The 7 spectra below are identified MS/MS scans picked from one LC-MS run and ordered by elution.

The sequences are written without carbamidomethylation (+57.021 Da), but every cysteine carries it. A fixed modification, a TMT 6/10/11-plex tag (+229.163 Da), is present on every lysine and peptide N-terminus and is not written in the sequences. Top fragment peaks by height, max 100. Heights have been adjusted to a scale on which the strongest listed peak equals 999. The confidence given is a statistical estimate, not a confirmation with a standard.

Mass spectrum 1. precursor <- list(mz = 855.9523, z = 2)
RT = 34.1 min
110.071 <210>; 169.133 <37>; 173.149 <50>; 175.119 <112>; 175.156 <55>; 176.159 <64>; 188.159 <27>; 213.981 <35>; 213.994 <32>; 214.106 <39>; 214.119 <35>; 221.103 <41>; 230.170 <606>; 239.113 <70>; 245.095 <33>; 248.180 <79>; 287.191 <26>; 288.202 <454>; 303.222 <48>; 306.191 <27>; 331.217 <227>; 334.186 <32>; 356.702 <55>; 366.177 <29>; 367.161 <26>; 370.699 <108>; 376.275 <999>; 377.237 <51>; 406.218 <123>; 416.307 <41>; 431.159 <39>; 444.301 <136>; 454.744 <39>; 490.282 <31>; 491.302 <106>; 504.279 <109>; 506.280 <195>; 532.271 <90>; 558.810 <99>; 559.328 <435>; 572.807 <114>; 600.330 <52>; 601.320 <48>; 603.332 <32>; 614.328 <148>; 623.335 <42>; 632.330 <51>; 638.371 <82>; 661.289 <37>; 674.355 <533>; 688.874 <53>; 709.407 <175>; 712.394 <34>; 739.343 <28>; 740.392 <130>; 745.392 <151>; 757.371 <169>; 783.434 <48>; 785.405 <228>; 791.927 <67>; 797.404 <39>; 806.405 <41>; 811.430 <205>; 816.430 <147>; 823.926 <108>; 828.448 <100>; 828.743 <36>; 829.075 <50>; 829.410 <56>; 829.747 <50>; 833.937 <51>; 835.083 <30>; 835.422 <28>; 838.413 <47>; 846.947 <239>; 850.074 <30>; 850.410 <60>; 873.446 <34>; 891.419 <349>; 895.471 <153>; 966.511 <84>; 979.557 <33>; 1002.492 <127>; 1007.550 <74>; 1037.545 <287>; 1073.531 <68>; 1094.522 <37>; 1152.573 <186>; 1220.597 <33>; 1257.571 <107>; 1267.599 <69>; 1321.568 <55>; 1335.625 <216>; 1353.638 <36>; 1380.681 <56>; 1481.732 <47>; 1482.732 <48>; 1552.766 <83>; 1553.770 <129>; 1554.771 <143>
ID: TLDDAAGEAFDK [99%]
Elemental formula: C69[13C]8H121N15[15N]2O26 | Source protein: tRNA N6-adenosine threonylcarbamoyltransferase (tsaD, A0ABX6NC96) | Residues whose order the peaks leave open: none
Fragment annotation: 230.17 = tag ion | 303.22 = a1 | 331.22 = b1 | 376.28 = y1 | 416.31 = a2 | 444.30 = b2 | 491.30 = y2 | 559.33 = b3 | 638.37 = y3 | 674.36 = b4 | 709.41 = y4 | 745.39 = b5 | 816.43 = b6 | 846.95 = prec-H2O++ | 873.45 = b7 | 895.47 = y6 | 966.51 = y7 | 1002.49 = b8 | 1037.55 = y8 | 1073.53 = b9 | 1152.57 = y9 | 1220.60 = b10 | 1267.60 = y10 | 1335.63 = b11 | 1380.68 = y11
Probable second peptide in the scan: FEPHAPVHTPM[+15.9949]ADPFDEDLR (3+, m/z 856.08): 175.12 = y1 | 288.20 = y2 | 506.28 = b2 | 532.27 = y4 | 603.33 = b3 | 740.39 = b4 | 811.43 = b5 | 891.42 = y7 | 1007.55 = b7 | 1321.57 = y11

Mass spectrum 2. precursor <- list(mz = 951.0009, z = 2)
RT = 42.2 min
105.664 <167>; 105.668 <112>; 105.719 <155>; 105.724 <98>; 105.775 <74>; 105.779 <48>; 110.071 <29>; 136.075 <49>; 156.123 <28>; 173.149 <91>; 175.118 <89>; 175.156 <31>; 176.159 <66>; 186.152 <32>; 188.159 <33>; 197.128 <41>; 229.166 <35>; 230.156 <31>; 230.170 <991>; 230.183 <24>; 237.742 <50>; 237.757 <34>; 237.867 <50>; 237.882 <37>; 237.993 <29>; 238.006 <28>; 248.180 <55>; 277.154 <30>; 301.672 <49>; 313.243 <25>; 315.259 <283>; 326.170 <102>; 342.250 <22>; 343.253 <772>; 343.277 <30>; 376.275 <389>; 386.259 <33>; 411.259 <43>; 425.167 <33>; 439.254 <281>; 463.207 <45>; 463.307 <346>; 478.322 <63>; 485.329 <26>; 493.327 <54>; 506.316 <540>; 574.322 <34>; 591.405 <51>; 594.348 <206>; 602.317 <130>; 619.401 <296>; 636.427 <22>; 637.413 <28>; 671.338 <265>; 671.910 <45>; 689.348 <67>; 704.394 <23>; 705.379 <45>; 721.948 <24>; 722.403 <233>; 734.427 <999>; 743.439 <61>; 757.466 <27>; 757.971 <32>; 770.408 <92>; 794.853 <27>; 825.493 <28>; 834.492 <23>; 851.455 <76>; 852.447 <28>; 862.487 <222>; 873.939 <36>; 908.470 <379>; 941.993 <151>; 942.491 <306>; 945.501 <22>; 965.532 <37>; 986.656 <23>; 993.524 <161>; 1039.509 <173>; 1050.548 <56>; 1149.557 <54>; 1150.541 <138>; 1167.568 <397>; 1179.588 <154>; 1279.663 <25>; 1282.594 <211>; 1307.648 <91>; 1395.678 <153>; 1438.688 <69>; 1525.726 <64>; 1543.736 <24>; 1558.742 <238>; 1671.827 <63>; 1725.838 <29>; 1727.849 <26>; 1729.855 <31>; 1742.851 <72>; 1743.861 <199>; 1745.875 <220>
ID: LYLDQMGEQMSK [99%]
Elemental formula: C77[13C]8H139N17[15N]2O25S2 | Residues whose order the peaks leave open: none
Fragment annotation: 136.08 = Imm-Y | 230.17 = tag ion | 277.15 = YL internal | 315.26 = a1 | 343.25 = b1 | 376.28 = y1 | 463.31 = y2 | 478.32 = a2 | 506.32 = b2 | 591.41 = a3 | 594.35 = y3 | 619.40 = b3 | 704.39 = y4-H2O | 705.38 = y4-NH3 | 722.40 = y4 | 734.43 = b4 | 834.49 = a5 | 851.46 = y5 | 862.49 = b5 | 908.47 = y6 | 941.99 = prec-H2O++ | 942.49 = prec-NH3++ | 965.53 = a6 | 993.52 = b6 | 1039.51 = y7 | 1050.55 = b7 | 1149.56 = y8-H2O | 1150.54 = y8-NH3 | 1167.57 = y8 | 1179.59 = b8 | 1282.59 = y9 | 1307.65 = b9 | 1395.68 = y10 | 1438.69 = b10 | 1525.73 = b11 | 1558.74 = y11

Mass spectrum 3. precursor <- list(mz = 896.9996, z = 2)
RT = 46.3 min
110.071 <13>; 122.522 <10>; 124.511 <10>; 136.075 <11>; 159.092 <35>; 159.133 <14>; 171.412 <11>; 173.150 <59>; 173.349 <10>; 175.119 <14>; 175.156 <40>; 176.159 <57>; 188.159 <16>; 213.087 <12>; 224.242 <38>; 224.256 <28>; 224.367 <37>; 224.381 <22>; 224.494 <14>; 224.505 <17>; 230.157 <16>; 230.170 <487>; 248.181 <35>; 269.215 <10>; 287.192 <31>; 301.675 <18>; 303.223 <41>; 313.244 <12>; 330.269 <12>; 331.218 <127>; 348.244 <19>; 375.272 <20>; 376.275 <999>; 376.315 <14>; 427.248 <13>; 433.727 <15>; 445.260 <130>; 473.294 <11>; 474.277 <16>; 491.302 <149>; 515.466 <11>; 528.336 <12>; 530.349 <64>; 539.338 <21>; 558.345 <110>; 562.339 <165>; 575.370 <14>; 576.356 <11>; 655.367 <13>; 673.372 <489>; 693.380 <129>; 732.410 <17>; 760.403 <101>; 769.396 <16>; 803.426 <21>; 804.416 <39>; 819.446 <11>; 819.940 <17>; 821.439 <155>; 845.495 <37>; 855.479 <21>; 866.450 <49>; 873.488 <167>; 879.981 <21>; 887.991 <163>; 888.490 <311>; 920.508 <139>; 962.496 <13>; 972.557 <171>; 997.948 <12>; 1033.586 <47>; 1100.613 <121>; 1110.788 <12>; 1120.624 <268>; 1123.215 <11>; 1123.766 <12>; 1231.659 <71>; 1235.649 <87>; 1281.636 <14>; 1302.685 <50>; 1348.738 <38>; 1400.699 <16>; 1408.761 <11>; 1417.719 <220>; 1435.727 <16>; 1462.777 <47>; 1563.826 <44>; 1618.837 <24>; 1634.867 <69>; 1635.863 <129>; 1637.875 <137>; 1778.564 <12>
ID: TNLDSLVQMADK [99%]
Elemental formula: C71[13C]8H135N17[15N]2O25S | Residues whose order the peaks leave open: none
Fragment annotation: 230.17 = tag ion | 303.22 = a1 | 331.22 = b1 | 376.28 = y1 | 427.25 = b2-H2O | 445.26 = b2 | 473.29 = y2-H2O | 474.28 = y2-NH3 | 491.30 = y2 | 530.35 = a3 | 558.35 = b3 | 562.34 = y3 | 655.37 = b4-H2O | 673.37 = b4 | 693.38 = y4 | 732.41 = a5 | 760.40 = b5 | 803.43 = y5-H2O | 804.42 = y5-NH3 | 821.44 = y5 | 845.50 = a6 | 855.48 = b6-H2O | 873.49 = b6 | 887.99 = prec-H2O++ | 888.49 = prec-NH3++ | 920.51 = y6 | 972.56 = b7 | 1033.59 = y7 | 1100.61 = b8 | 1120.62 = y8 | 1231.66 = b9 | 1235.65 = y9 | 1302.69 = b10 | 1348.74 = y10 | 1400.70 = b11-NH3 | 1417.72 = b11 | 1462.78 = y11

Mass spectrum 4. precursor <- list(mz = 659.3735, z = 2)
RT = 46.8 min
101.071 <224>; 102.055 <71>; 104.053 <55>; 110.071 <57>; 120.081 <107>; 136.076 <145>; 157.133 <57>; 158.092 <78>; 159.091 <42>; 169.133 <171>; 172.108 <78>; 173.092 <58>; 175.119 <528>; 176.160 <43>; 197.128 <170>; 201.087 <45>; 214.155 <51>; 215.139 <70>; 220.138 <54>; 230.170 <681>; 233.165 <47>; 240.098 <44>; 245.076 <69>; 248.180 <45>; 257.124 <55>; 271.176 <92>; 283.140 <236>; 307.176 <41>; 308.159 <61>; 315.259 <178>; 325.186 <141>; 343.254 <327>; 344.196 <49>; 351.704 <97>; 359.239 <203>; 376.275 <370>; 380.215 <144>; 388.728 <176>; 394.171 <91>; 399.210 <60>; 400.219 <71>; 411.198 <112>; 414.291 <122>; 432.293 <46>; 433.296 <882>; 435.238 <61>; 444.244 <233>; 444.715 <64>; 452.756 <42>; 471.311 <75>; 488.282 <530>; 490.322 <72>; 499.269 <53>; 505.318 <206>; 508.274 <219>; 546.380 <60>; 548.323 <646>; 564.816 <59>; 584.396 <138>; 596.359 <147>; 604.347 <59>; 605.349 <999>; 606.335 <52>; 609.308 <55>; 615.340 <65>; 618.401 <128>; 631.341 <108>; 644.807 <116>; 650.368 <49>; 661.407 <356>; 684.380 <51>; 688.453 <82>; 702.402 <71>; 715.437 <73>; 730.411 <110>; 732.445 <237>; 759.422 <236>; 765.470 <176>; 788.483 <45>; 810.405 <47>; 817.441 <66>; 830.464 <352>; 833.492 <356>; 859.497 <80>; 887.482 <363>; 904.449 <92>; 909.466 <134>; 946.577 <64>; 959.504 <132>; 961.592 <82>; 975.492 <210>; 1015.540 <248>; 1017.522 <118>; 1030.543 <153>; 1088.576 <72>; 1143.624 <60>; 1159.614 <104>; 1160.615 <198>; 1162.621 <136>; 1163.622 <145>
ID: LAGLMDEALR [99%]
Elemental formula: C54[13C]4H101N14[15N]O17S | Source protein: Glycosyl transferase family 28 C-terminal domain-containing protein (DQK91_08390, A0A6P1ZHE2) | Residues whose order the peaks leave open: none
Fragment annotation: 102.06 = Imm-E | 104.05 = Imm-M | 158.09 = y1-NH3 | 175.12 = y1 | 230.17 = tag ion | 271.18 = y2-NH3 | 315.26 = a1 | 343.25 = b1 | 359.24 = y3 | 414.29 = b2 | 471.31 = b3 | 488.28 = y4 | 584.40 = b4 | 650.37 = prec-H2O++ | 715.44 = b5 | 830.46 = b6 | 904.45 = y8 | 959.50 = b7 | 975.49 = y9 | 1030.54 = b8 | 1143.62 = b9
Probable second peptide in the scan: ACLGVSAEPVFIEK (3+, m/z 660.04): 376.28 = y1 | 505.32 = y2 | 618.40 = y3 | 631.34 = b4 | 730.41 = b5 | 765.47 = y4 | 817.44 = b6 | 961.59 = y6 | 1017.52 = b8

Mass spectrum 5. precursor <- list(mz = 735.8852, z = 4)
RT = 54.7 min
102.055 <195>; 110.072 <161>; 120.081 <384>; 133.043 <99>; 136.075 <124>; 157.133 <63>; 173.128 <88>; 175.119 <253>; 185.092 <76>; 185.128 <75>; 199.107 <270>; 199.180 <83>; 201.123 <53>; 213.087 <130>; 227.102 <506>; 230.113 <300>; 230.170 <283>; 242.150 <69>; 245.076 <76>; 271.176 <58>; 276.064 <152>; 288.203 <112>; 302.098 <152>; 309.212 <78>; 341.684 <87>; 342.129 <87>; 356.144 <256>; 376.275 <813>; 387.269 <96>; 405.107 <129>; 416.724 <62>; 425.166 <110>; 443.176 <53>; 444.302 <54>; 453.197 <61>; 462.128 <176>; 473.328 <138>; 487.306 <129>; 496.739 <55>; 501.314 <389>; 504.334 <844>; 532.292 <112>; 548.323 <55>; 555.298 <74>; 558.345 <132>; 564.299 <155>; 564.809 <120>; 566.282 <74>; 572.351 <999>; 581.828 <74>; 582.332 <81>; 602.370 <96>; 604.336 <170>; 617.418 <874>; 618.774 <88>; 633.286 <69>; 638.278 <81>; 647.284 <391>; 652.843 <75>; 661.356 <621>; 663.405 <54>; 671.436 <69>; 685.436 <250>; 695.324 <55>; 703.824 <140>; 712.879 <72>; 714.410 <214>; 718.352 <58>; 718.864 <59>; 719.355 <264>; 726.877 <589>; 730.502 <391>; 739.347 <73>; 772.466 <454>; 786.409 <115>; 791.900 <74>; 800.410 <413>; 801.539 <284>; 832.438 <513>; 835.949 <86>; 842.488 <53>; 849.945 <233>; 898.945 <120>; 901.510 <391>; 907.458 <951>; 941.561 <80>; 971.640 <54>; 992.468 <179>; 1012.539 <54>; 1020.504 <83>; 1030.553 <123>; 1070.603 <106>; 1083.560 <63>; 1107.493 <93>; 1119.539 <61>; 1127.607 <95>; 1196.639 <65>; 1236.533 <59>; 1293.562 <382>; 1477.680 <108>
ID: TLNINGVEHNMFVDPEESLANVLR [99%]
Elemental formula: C125[13C]4H207N34[15N]O41S | Residues whose order the peaks leave open: T1-L2, I4-N5
Fragment annotation: 102.06 = Imm-E | 110.07 = Imm-H | 120.08 = Imm-F | 157.13 = LA-CO internal | 173.13 = SL-CO internal | 175.12 = y1 | 185.09 = DP-CO internal | 185.13 = LA internal | 199.11 = PE-CO internal | 201.12 = SL internal | 213.09 = DP internal | 227.10 = PE internal | 230.17 = tag ion | 271.18 = y2-NH3 | 288.20 = y2 | 342.13 = DPE internal | 356.14 = PEE internal | 387.27 = y3 | 443.18 = PEES internal | 444.30 = b2 | 501.31 = y4 | 555.30 = y10-H2O++ | 558.35 = b3 | 572.35 = y5 | 604.34 = b9++ | 652.84 = b10-NH3++ | 661.36 = b10++ | 685.44 = y6 | 719.36 = y19+++ | 726.88 = b11++ | 772.47 = y7 | 791.90 = b12-NH3++ | 800.41 = b12++ | 842.49 = b6 | 849.95 = b13++ | 898.95 = b14-NH3++ | 901.51 = y8 | 907.46 = b14++ | 941.56 = b7 | 1012.54 = y9-H2O | 1020.50 = b16++ | 1030.55 = y9 | 1070.60 = b8 | 1119.54 = b18-H2O++ | 1127.61 = y10

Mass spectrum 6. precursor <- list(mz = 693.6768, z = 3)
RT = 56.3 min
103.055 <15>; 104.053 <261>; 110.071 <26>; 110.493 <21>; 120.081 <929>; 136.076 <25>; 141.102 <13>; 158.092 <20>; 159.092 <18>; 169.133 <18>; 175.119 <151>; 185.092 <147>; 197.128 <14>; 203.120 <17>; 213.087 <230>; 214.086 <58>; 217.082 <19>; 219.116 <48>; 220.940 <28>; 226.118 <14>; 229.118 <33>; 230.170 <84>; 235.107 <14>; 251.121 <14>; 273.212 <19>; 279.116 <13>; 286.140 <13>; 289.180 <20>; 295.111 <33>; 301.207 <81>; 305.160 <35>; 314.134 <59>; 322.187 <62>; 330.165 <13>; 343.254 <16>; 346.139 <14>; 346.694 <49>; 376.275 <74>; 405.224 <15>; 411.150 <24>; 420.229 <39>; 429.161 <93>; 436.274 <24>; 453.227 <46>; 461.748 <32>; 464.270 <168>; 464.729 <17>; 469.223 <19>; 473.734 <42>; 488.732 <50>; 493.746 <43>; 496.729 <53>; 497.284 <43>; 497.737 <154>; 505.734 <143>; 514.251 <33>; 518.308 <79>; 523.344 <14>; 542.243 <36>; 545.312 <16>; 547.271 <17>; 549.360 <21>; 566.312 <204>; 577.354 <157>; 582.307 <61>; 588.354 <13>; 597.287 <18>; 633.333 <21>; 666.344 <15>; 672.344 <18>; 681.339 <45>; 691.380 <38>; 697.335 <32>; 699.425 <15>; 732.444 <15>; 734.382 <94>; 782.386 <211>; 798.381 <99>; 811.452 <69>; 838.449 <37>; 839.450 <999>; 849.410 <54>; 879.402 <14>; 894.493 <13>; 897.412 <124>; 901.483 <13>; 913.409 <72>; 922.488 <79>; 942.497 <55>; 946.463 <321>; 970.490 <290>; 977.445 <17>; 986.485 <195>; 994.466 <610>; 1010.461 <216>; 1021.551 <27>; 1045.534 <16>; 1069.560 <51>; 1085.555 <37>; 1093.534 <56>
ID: AYIDFM[+15.9949]VPDTDLMFR [99%]
Elemental formula: C92[13C]4H144N19[15N]O27S2 | Source protein: Outer membrane homotrimeric porin (DQK91_00960, A0A6P1ZL49) | Residues whose order the peaks leave open: D4-F5
Fragment annotation: 104.05 = Imm-M | 120.08 = Imm-F | 136.08 = Imm-Y | 158.09 = y1-NH3 | 169.13 = VP-CO internal | 175.12 = y1 | 185.09 = PD-CO internal | 197.13 = VP internal | 213.09 = PD internal | 217.08 = DT internal | 229.12 = ID internal | 230.17 = tag ion | 251.12 = MF-CO internal | 273.21 = a1 | 279.12 = MF internal | 295.11 = FM[+15.9949] internal | 301.21 = b1 | 305.16 = y2-NH3 | 314.13 = PDT internal | 322.19 = y2 | 330.17 = TDL internal | 429.16 = PDTD internal | 436.27 = a2 | 453.23 = y3 | 464.27 = b2 | 488.73 = y8-H2O++ | 497.74 = y8++ | 542.24 = PDTDL internal | 547.27 = y9++ | 549.36 = a3 | 566.31 = y4 | 577.35 = b3 | 672.34 = prec-CH4SO+++ | 681.34 = y5 | 782.39 = y6 | 811.45 = a5 | 839.45 = b5 | 879.40 = y7-H2O | 897.41 = y7 | 922.49 = b6-CH4SO | 977.45 = y8-NH3 | 986.49 = b6 | 994.47 = y8 | 1021.55 = b7-CH4SO | 1085.56 = b7 | 1093.53 = y9

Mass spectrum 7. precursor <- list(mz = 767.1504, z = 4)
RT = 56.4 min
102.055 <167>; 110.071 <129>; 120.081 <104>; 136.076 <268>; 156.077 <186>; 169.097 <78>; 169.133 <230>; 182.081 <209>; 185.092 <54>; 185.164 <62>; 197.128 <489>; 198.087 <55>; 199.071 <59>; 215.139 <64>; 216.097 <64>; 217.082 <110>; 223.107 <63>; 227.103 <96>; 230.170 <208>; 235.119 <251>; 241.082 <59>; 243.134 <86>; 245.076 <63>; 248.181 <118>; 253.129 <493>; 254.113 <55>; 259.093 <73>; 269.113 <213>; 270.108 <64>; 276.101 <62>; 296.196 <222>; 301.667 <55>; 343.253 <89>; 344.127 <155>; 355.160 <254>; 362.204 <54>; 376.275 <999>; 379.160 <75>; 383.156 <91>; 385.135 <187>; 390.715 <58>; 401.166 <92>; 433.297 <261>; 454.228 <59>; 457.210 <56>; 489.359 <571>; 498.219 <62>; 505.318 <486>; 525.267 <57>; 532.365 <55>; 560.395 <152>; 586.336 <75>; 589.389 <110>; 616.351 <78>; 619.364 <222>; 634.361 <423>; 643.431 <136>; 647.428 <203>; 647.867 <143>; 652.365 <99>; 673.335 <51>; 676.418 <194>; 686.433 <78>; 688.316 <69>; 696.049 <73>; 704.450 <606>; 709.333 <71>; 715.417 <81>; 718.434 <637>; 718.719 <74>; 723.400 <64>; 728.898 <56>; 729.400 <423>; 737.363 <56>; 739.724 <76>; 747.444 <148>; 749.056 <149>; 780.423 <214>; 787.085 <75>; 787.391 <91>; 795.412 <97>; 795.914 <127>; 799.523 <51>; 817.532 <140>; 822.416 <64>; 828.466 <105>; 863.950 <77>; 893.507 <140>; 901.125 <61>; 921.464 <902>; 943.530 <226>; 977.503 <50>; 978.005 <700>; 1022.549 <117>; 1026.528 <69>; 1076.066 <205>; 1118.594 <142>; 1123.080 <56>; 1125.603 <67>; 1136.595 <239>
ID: FFQAGLENPEQVALATDEELEEK [90%]
Elemental formula: C131[13C]8H215N29[15N]2O46 | Source protein: Transcription termination/antitermination protein NusA (nusA, A0A6P1ZGN3) | Residues whose order the peaks leave open: F1-Q3, P9-E19
Fragment annotation: 102.06 = Imm-E | 120.08 = Imm-F | 230.17 = tag ion | 376.28 = y1 | 505.32 = y2 | 616.35 = y3-H2O | 634.36 = y3 | 652.37 = b3 | 723.40 = b4 | 747.44 = y4 | 780.42 = b5 | 893.51 = b6 | 1022.55 = b7 | 1136.60 = b8

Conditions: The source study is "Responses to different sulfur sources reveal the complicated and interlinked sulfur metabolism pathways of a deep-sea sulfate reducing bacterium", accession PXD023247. The sample analysed here came from Oceanidesulfovibrio marinus. Sample conditions: run type: fraction series; strain: CS1; material: cells. Digested with trypsin. Measured on Q Exactive Plus (HCD).